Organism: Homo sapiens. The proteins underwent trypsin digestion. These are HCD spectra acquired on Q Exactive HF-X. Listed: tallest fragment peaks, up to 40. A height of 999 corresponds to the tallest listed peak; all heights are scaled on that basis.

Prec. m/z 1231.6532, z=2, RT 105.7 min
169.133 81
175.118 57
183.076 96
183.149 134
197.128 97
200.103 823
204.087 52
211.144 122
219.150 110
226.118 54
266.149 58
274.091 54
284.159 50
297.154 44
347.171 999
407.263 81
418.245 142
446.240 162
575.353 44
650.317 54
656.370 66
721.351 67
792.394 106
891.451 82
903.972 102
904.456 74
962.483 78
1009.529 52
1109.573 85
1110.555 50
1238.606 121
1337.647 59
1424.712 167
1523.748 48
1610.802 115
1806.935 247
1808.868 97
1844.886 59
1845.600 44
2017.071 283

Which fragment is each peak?
y6 = 650.317; y7 +A = 721.351; y8 +A = 792.394; y9 +V = 891.451; y10 +A = 962.483; y11 +F = 1109.573; y12 +E = 1238.606; y14 +SV = 1424.712; y15 +V = 1523.748; y16 +S = 1610.802; y18 +PV = 1806.935; y18²⁺ = 903.972; y20 +PL = 2017.071; b2 +AQ = 200.103; b3 +F = 347.171; b4 +V = 446.240; b6 +PL = 656.370; b2-NH3 = 183.076; a4 = 418.245; int(VP-CO) = 169.133; int(PL-CO) = 183.149; int(VP) = 197.128; int(PL) = 211.144; int(PVS-H2O) = 266.149; int(PVS) = 284.159; int(VPLP) = 407.263

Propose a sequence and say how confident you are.
  AQFVPLPVSVSVEFAVAATDCIAK 99%

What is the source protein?
Alpha-2-HS-glycoprotein (AHSG, P12763, Bos taurus), residues 188 to 211.

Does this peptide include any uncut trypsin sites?
Zero.